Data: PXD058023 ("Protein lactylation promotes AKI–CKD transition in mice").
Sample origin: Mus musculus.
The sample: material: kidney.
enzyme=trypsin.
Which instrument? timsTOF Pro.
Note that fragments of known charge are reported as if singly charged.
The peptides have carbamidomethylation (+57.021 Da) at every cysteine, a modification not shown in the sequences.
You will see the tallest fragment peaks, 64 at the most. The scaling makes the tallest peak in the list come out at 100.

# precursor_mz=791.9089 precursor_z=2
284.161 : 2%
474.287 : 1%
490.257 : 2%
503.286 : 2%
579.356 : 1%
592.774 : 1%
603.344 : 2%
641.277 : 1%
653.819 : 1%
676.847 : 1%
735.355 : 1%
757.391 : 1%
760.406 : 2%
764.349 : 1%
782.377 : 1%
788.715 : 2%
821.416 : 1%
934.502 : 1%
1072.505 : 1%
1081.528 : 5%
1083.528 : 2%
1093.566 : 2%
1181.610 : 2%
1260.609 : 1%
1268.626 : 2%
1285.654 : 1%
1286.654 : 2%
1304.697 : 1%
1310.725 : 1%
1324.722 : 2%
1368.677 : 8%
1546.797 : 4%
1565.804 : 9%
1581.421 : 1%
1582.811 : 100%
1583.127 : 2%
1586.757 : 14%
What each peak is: y(4) (490.257); y(5) (603.344); y(6) (821.416); y(7) (934.502); y(8) (1081.528); y(11) (1368.677); y(12)^2 (735.355); b(9) (1093.566); b(3)-H2O (284.161); parent (1582.811)
ID: LTSTVM[Oxidation]LW[Dioxidation]LQTNK - 0.40; else something else - 0.60